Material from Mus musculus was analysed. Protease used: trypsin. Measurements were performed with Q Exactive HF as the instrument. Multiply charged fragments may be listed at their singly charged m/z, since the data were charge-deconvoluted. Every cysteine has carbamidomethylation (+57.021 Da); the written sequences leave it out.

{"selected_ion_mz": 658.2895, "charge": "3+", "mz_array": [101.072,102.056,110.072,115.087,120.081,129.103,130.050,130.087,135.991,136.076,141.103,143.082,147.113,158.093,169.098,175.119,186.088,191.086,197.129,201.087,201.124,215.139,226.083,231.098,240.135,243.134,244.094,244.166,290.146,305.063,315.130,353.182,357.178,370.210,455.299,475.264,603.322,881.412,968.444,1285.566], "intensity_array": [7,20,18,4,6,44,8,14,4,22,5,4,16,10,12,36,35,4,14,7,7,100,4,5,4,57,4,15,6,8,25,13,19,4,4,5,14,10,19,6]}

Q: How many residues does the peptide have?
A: 17 residues long.

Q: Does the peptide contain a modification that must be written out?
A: Negative.

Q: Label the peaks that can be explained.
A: 175.119 y1+, 290.146 y2+, 475.264 y4+, 603.322 y5+, 881.412 y7+, 968.444 y8+, 1285.566 y11+, 243.134 b2+, 357.178 b3+, 158.093 y1-NH3+, 215.139 a2+, 186.088 int(NA), 201.087 int(AE), 226.083 int(EN-H2O), 231.098 int(TE), 244.094 int(EN), 315.130 int(ENA), 101.072 immonium Q, 102.056 immonium E, 136.076 immonium Y

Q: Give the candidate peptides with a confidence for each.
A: LENAEMSTESYDQGKDR
Reliability: 99%

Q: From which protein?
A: Nucleolar GTP-binding protein 2 (Gnl2, Q99LH1), residues 164 to 180.

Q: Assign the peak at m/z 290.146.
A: The peak at m/z 290.146 belongs to y2+, i.e. the last 2 residues (DR), charge 1+.